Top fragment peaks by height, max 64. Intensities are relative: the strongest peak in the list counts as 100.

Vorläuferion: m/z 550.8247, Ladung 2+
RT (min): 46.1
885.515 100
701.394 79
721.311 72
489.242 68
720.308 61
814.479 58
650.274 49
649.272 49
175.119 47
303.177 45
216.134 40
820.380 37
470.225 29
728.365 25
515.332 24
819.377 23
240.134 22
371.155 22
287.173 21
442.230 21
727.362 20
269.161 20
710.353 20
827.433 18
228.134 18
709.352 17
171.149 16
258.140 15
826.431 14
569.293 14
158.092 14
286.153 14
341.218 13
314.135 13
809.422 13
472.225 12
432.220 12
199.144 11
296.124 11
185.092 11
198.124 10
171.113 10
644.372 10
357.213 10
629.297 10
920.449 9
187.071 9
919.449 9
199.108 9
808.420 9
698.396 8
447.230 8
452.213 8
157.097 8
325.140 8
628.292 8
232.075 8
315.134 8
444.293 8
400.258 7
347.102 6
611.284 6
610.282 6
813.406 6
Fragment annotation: y1-NH3 at 158.09, y1 at 175.12, b2-H2O at 198.12, b2-NH3 at 199.11, b2 at 216.13, int AGV at 228.13, b3-H2O at 269.16, b3 at 287.17, int AGVL at 341.22, b4 at 400.26, y4 at 444.29, y5 at 515.33, b6-NH3 at 569.29, y6 at 644.37, y7 at 701.39, y8 at 814.48, y9 at 885.52
Top candidate: SKALGEAGVLR, probability 99%
Modifications: none | Monoisotopic mass: 1099.6350 Da | Backbone bonds with an ion: 7 of 10 | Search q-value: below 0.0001 | Taxon: Ruegeria pomeroyi | Measured neutral mass: 1099.635 Da

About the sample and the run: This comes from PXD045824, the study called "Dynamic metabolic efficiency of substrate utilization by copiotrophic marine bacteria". Species in the dataset: Alteromonas macleodii and Ruegeria pomeroyi DSS-3. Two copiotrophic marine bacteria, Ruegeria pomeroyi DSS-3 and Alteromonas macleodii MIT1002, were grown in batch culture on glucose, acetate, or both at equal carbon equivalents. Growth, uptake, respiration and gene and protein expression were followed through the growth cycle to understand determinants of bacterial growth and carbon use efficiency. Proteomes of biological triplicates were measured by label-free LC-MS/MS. Protease used: trypsin. Instrument = Orbitrap Fusion.